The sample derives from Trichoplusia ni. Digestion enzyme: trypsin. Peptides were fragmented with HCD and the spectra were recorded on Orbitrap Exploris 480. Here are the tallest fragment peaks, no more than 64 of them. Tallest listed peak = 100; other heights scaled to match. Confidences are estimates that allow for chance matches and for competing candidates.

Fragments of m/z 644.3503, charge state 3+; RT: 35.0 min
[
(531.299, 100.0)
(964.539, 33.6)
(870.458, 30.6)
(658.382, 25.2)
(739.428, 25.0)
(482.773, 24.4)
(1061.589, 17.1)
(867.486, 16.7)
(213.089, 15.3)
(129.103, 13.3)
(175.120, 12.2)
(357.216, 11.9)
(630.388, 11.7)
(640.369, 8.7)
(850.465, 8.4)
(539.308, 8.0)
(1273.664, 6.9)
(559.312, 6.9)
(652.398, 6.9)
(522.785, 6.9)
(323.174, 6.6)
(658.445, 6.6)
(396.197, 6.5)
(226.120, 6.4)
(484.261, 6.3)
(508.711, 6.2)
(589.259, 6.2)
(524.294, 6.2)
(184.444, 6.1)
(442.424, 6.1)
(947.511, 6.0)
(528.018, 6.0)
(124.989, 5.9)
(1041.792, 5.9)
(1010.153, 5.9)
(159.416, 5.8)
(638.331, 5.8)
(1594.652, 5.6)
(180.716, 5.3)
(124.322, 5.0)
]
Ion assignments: y(1) 175.12, y(4) 539.31, y(5) 652.40, y(6) 739.43, y(7) 867.49, y(8) 964.54, y(8)²⁺ 482.77, y(9) 1061.59, y(9)²⁺ 531.30, y(11) 1273.66, b(3) 357.22, b(5) 559.31, b(6) 658.38, b(8) 870.46, b(9)²⁺ 484.26, y(7)-NH3 850.47, y(8)-NH3 947.51, y(9)-NH3²⁺ 522.79, b(6)-H2O 640.37, a(6) 630.39, internal-PD 213.09, internal-PQ 226.12, internal-PPQ 323.17
Peptide candidates:
1. KEVTTVPDPPQSLNLHR [99%]
Modified residues: none | Formula: C84H139N25O27 | Calculated monoisotopic mass: 1930.0272 Da | Error: +1.0 ppm | Matched intensity: 79% | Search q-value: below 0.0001 | Observed mass: 1930.029 Da